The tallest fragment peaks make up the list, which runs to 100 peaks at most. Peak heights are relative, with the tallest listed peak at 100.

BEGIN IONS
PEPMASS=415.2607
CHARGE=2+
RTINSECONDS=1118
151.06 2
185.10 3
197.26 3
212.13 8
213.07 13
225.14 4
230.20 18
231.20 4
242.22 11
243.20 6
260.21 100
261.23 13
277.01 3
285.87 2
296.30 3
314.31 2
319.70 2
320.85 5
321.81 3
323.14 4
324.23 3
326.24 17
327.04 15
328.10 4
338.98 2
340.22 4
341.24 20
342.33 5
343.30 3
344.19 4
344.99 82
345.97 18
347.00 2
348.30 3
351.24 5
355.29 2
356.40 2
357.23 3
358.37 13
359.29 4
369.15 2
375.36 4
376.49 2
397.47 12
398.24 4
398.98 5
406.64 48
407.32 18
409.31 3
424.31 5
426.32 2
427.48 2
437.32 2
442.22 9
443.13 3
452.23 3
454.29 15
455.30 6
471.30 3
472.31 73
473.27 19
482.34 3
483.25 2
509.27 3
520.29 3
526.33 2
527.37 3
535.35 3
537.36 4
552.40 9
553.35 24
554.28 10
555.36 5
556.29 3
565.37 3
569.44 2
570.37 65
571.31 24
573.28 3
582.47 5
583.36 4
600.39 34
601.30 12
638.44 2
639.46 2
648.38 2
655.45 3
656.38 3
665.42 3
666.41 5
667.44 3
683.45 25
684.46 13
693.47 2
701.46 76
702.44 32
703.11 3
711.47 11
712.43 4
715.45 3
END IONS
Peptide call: KTKPDLK (prob. 0.99)
Modified residues: none
Elemental formula: C37H68N10O11
Cleavages seen: 5 of 6
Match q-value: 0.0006
Peak labels:
b2-H2O+ 212.13
b2-NH3+ 213.07
b2+ 230.20
y2-H2O+ 242.22
y2+ 260.21
b3-NH3+ 341.24
y3-H2O+ 357.23
b3+ 358.37
b3+ 13C 359.29
parent-H2O++ 406.64
b4-H2O+ 437.32
y4-H2O+ 454.29
y4+ 472.31
y4+ 13C 473.27
b5-H2O+ 552.40
b5-NH3+ 553.35
b5-NH3+ 13C 554.28
b5+ 570.37
b5+ 13C 571.31
y5+ 600.39
y5+ 13C 601.30
b6-H2O+ 665.42
b6-NH3+ 666.41
b6-NH3+ 13C 667.44
b6+ 683.45
y6+ 701.46
y6+ 13C 702.44

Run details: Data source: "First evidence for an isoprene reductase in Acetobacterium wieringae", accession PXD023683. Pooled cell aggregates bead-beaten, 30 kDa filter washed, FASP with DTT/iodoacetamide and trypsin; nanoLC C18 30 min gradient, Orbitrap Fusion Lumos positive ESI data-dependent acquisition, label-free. Experimental condition: organism: enrichment culture (Acetobacterium wieringae and Comamonas sp.); material: cells; medium: H2/bicarbonate minimal medium; treatment: isoprene; time: 10 days. Protease: trypsin. Measured on Orbitrap Fusion Lumos (HCD). The fragment scans are low resolution (about ±0.5 m/z).